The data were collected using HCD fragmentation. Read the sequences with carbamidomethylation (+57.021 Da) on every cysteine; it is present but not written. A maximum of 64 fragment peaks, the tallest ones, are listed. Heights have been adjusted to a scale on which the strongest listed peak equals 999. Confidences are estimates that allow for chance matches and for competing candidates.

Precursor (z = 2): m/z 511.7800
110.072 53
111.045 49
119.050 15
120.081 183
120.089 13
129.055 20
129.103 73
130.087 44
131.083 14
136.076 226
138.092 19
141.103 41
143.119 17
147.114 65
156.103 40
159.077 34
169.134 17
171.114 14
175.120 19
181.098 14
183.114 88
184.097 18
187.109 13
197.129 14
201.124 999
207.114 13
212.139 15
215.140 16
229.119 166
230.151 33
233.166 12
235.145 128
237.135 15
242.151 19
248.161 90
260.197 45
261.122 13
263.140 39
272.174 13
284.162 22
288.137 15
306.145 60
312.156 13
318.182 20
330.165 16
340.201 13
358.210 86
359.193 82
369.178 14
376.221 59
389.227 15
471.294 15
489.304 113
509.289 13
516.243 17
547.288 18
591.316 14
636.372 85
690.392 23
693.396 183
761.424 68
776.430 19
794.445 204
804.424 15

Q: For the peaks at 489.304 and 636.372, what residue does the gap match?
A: Spacing 147.068 -> phenylalanine (F), residue mass 147.068.

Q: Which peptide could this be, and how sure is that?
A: DLTGFLQTK
Posterior probability: 99%

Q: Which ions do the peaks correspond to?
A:
- 120.08: imm(F)
- 129.10: y1-18
- 130.09: y1-17
- 131.08: internal TG-28
- 147.11: y1
- 159.08: internal TG
- 197.13: internal LT-18
- 201.12: a2
- 215.14: internal LT
- 229.12: b2
- 230.15: y2-18
- 242.15: internal LQ
- 248.16: y2
- 288.14: internal TGF-18
- 306.15: internal TGF
- 312.16: b3-18
- 318.18: internal GFL
- 330.17: b3
- 358.21: y3-18
- 359.19: y3-17
- 369.18: b4-18
- 376.22: y3
- 471.29: y4-18
- 489.30: y4
- 516.24: b5-18
- 636.37: y5
- 693.40: y6
- 776.43: y7-18
- 794.45: y7

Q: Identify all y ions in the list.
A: y1, y2, y3, y4, y5, y6 and y7.

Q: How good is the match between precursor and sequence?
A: Calculated m/z 511.7795 implies an error of +1.0 ppm.

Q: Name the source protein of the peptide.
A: rRNA methyltransferase 1, mitochondrial (MRM1, Q6IN84), residues 206 to 214.